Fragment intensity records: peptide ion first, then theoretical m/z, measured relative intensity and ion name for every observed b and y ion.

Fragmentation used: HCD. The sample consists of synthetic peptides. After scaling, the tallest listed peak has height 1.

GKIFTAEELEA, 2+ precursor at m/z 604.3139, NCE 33
186.124 0.14 b2
219.098 0.22 y2
299.208 0.09 b3
332.182 0.09 y3
374.205 0.08 b7²⁺
438.727 0.23 b8²⁺
446.276 0.14 b4
495.269 0.06 b9²⁺
547.324 0.14 b5
559.790 0.03 b10²⁺
618.361 0.12 b6
747.404 0.27 b7
876.446 1.00 b8
989.530 0.31 b9
1118.573 0.02 b10

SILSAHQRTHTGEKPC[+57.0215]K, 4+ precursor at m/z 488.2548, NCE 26
147.113 0.01 y1
201.123 0.10 b2
404.196 0.01 y3
493.581 0.03 y12³⁺
517.260 0.04 y13³⁺
546.271 0.23 y14³⁺
583.965 1.00 y15³⁺
621.660 0.02 y16³⁺
739.868 0.02 y12²⁺
775.386 0.01 y13²⁺
819.403 0.02 y7

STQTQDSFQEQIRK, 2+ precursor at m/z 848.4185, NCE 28
147.113 0.05 y1
189.087 0.07 b2
303.214 0.44 y2
317.146 0.23 b3
416.298 0.16 y3
418.193 0.37 b4
544.357 0.24 y4
546.252 0.11 b5
639.826 0.22 y10²⁺
661.279 0.23 b6
673.399 0.32 y5
690.349 0.64 y11²⁺
748.311 0.06 b7
754.379 0.61 y12²⁺
775.366 0.13 b13²⁺
801.458 0.37 y6
804.902 0.20 y13²⁺
895.379 0.07 b8
948.526 0.29 y7
1035.558 0.97 y8
1150.585 1.00 y9
1152.480 0.06 b10
1278.644 0.51 y10
1379.691 0.81 y11
1393.623 0.08 b12
1507.750 0.06 y12

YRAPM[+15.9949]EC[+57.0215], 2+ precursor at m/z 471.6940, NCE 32
179.048 1.00 y1
244.634 0.11 b4²⁺
308.091 0.08 y2
318.152 0.23 b5²⁺
320.172 0.35 b2
382.673 0.04 b6²⁺
391.209 0.59 b3
455.126 0.04 y3
488.262 0.05 b4
552.179 0.08 y4
623.216 0.06 y5
635.297 0.65 b5
764.340 0.44 b6
779.317 0.07 y6